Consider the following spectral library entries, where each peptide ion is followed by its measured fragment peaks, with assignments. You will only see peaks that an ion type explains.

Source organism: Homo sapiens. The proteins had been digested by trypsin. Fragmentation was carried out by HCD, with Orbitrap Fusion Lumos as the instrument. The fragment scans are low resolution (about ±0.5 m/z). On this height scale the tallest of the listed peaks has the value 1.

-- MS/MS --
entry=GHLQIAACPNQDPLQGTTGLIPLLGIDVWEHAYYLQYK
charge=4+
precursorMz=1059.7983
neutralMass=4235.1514
m/z	Intensity	Annotation
1055.21	1.000	p-H2O++++
794.38	0.408	b8
1054.42	0.346	y17++
1248.54	0.345	b12
949.57	0.325	y15++
438.24	0.263	y3
1249.63	0.261	b12 isotope
691.41	0.251	b7
1326.03	0.243	y23++
549.24	0.240	b5
1111.37	0.221	y18++
620.29	0.210	b6
795.41	0.192	b8 isotope
1133.45	0.189	b11
436.22	0.163	b4
1458.81	0.152	b14
1614.71	0.148	y12
1615.87	0.145	y12 isotope
1297.48	0.144	y22++
948.44	0.138	y7
1196.04	0.135	y20++
692.35	0.132	b7 isotope
Confidence: high